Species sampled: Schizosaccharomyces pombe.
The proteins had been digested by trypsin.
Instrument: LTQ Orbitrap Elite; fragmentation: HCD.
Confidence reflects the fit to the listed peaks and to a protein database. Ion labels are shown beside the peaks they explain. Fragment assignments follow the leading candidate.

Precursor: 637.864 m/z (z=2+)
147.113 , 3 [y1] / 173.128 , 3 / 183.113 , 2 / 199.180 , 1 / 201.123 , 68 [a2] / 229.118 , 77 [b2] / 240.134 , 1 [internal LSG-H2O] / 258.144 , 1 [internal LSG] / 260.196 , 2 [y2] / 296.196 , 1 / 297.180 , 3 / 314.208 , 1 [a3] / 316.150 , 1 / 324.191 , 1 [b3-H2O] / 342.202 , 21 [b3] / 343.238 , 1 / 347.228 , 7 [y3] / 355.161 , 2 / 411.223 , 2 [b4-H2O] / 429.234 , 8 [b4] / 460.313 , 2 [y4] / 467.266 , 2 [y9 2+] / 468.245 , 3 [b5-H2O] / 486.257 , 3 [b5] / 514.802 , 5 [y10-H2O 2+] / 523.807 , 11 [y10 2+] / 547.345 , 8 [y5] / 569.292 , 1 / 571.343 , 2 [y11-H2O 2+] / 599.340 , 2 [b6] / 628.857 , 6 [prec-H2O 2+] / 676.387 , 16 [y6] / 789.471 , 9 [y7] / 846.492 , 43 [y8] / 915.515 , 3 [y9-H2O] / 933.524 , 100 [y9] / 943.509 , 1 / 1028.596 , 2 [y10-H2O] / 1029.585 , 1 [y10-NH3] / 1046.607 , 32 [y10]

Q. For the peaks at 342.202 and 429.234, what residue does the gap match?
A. The interval measures 87.032 and matches serine (S), residue mass 87.032.

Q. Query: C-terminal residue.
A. The residue is lysine (K).

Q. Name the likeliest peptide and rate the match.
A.
* DLLSGLESLSLK, 99%

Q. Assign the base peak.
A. At m/z 933.524 the ion is y9, which denotes the last 9 residues (SGLESLSLK), charge 1+.

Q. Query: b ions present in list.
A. b2, b3, b4, b5 and b6.